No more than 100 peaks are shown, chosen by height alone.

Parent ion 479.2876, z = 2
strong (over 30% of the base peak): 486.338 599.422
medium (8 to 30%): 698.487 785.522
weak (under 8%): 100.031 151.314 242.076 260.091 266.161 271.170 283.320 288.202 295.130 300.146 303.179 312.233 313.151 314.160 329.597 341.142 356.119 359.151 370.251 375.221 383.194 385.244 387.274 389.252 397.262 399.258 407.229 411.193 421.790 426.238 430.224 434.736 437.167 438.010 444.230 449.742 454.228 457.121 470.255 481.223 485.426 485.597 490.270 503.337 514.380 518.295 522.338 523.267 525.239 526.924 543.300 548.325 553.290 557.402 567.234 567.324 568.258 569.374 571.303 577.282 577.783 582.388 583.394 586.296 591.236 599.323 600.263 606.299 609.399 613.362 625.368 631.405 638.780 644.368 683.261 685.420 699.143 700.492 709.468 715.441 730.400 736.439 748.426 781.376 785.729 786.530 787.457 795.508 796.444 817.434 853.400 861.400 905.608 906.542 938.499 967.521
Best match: GDSVIVVLR
Estimated probability: 99%
Modified residues: none
Formula: C42H76N12O13
Matched intensity: 73%
Cleavages seen: 6 of 8
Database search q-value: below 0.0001
Protein match: Small nuclear ribonucleoprotein Sm D2 (SNRPD2, P62316)
Taxon: Homo sapiens
Precursor neutral mass: 956.561 Da
Ions assigned: y5 = 599.422; y4 = 486.338; y7 = 785.522; y6 = 698.487; y3 = 387.274; y3-NH3 = 370.251; y5-NH3 = 582.388; b4-H2O = 341.142; b3-H2O = 242.076; b6 = 571.303; b3 = 260.091; b4 = 359.151; y7 iso1 = 786.530; y2 = 288.202; b6-H2O = 553.290; b5-H2O = 454.228; internal-SVIV = 399.258; y5-NH3 iso1 = 583.394

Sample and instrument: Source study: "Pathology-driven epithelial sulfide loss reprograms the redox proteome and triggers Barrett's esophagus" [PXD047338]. Sample species: Homo sapiens. Recorded for this sample: material: esophageal biopsy. Enzyme used for proteolysis: trypsin. These spectra were measured on timsTOF Pro 2.